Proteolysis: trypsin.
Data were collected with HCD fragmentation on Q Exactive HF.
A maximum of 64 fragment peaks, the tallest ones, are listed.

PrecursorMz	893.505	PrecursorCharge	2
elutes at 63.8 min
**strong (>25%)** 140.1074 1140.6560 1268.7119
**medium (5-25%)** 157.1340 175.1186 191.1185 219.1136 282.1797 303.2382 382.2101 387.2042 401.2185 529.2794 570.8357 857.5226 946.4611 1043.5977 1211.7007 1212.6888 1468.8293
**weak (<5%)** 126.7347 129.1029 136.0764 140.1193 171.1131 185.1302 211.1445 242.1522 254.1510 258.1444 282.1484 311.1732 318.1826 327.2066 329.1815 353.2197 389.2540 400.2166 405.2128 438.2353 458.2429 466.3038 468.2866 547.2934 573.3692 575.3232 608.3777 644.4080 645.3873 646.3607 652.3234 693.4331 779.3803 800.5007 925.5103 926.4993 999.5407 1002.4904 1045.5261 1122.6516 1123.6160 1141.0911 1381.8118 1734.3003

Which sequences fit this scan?
AFVSLGAPWGGVAK(+56.03)TLR (confidence 0.90)

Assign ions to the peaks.
1140.66 y10; 1268.71 y12; 219.11 b2; 857.52 y8; 1211.70 y11; 175.12 y1; 1043.60 y9; 191.12 a2; 570.84 y10^2+; 1468.83 y14; 387.20 b4-18; 800.50 y7; 646.36 b7; 389.25 y3; 1381.81 y13; 405.21 b4; 329.18 internal SLGA; 318.18 b3; 258.14 internal SLG; 644.41 y5; 1123.62 y10-17; 1122.65 y10-18; 573.37 y4; 575.32 b6; 242.15 internal LGA; 171.11 internal LG

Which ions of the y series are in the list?
y1, y3, y4, y5, y7, y8, y9, y10, y11, y12, y13 and y14.

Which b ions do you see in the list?
b2, b3, b4, b6 and b7.